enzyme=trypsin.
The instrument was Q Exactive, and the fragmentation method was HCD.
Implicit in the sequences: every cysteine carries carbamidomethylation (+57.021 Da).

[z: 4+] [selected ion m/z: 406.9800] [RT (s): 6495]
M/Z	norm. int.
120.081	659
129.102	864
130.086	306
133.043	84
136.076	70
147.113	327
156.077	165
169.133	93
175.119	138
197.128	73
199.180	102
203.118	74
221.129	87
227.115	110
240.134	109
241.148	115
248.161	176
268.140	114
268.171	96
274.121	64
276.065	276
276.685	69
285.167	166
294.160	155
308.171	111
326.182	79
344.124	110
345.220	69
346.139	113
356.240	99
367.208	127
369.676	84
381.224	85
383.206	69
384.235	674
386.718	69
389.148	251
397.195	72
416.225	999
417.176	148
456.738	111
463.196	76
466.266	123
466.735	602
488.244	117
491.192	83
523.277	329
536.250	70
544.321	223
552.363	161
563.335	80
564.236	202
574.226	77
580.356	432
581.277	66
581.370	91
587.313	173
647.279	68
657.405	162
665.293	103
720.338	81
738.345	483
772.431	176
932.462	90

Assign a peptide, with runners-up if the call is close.
1) QRVPVICDLKPSGR, secure

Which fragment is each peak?
133.04 (C(cam) immonium), 175.12 (y1), 241.15 (b4 2+), 268.14 (b2-NH3), 285.17 (b2), 356.24 (a3), 367.21 (b3-NH3), 384.24 (b3), 386.72 (y7 2+), 389.15 (int. ICD), 416.23 (y4), 466.74 (y8 2+), 523.28 (y9 2+), 544.32 (y5), 552.36 (a5), 563.34 (b5-NH3), 580.36 (b5), 657.41 (y6), 772.43 (y7), 932.46 (y8)

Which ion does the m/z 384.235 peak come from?
The peak at m/z 384.235 belongs to b3, i.e. the first 3 residues (QRV), charge 1+.

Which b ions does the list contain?
b2, b3, b4 and b5.

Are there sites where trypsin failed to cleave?
After R2; 1 in total.

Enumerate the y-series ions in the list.
y1, y4, y5, y6, y7, y8 and y9.